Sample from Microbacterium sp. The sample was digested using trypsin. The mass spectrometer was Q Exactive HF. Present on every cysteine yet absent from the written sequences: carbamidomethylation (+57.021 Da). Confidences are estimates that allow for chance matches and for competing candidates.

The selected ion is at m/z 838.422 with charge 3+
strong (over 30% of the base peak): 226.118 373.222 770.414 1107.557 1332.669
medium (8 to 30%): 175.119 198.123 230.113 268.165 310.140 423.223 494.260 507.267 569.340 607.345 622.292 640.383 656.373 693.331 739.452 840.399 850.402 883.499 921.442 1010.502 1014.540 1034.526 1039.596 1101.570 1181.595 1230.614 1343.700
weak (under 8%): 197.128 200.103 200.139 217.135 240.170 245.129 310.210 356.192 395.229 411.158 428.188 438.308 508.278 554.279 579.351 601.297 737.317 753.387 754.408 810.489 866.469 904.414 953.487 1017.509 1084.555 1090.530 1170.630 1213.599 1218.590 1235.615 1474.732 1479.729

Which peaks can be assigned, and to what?
y1 +R 175.12
y4 +FAN 507.27
y6 +AD 693.33
y7 +F 840.40
y8 +L 953.49
y9 +G 1010.50
y10 +P 1107.56
y10++ 554.28
y11 +Q 1235.62
y12 +P 1332.67
y13 +F 1479.73
b2 +AQ 200.10
b5 +GGN 428.19
b7 +PP 622.29
b8 +D 737.32
b9 +I 850.40
b10 +A 921.44
b11 +I 1034.53
b12 +F 1181.60
y10-NH3 1090.53
y11-NH3 1218.59
b5-NH3 411.16
b10-NH3 904.41
PQ-CO internal 198.12
FP-CO internal 217.14
PQ internal 226.12
FP internal 245.13
PGL internal 268.17
PPD internal 310.14
PPDI internal 423.22
PPDIA internal 494.26
PGLFAD internal 601.30
PPDIAI internal 607.35

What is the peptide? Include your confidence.
AQGGNPPDIAIFPQPGLFADFANR, probability 0.99
Probable second peptide in the scan: MAKPVIVATQMLESMINSPVPTR (3+), giving y5 569.34, b6 640.38, y6 656.37, b7 739.45, y7 770.41, b8 810.49, y8 883.50, y9 1014.54, b10 1039.60, y10 1101.57, b11 1170.63, y11 1230.61, y12 1343.70, y13 1474.73